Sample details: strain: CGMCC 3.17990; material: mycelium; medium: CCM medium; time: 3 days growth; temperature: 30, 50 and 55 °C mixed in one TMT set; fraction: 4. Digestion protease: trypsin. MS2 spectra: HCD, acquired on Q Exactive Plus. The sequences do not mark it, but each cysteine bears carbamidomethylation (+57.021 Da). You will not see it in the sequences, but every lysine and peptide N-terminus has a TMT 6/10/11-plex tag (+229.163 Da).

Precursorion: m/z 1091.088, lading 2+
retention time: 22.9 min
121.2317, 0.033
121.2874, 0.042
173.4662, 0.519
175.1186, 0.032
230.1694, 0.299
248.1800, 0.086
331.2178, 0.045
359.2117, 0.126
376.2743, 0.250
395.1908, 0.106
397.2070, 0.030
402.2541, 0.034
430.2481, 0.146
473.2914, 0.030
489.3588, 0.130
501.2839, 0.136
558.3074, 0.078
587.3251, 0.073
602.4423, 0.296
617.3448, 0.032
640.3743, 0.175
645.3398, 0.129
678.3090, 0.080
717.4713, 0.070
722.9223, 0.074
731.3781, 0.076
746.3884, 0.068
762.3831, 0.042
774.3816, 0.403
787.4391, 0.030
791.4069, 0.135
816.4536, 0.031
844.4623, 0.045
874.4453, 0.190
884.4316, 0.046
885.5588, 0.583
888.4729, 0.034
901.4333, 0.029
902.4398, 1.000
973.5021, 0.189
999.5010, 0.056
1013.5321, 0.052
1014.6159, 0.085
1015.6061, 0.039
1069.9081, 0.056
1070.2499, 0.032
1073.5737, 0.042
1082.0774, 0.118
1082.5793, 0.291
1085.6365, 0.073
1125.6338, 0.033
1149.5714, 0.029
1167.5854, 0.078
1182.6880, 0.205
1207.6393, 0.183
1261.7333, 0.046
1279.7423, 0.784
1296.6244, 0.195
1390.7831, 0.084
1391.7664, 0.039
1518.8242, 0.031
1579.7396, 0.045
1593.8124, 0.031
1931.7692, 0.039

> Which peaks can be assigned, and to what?
* 376.2743 = y1
* 489.3588 = y2
* 602.4423 = y3
* 717.4713 = y4
* 885.5588 = y6
* 1085.6365 = y8
* 1182.6880 = y9
* 1279.7423 = y10
* 640.3743 = y10++
* 359.2117 = b1
* 430.2481 = b2
* 501.2839 = b3
* 558.3074 = b4
* 645.3398 = b5
* 774.3816 = b6
* 902.4398 = b7
* 999.5010 = b8
* 1167.5854 = b10
* 1296.6244 = b11
* 1579.7396 = b14
* 1261.7333 = y10-H2O
* 1390.7831 = y11-NH3
* 1518.8242 = y12-H2O
* 884.4316 = b7-H2O
* 1149.5714 = b10-H2O
* 331.2178 = a1
* 402.2541 = a2
* 473.2914 = a3
* 617.3448 = a5
* 746.3884 = a6
* 874.4453 = a7
* 1082.0774 = precursor-H2O++
* 1082.5793 = precursor-NH3++
* 395.1908 = internal PPAE
* 397.2070 = internal PADL
* 230.1694 = whole tag

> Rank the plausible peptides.
EAAGSEQPPAEPADLLK 99%

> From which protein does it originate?
Vacuolar ATP synthase subunit d-like protein (CTHT_0033890, G0S621, Chaetomium thermophilum), residues 154 to 170.

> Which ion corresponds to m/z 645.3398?
The peak at m/z 645.3398 comes from b5, that is, the first 5 residues (EAAGS), charge 1+.

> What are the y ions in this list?
y1, y2, y3, y4, y6, y8, y9 and y10.

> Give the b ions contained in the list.
b1, b2, b3, b4, b5, b6, b7, b8, b10, b11 and b14.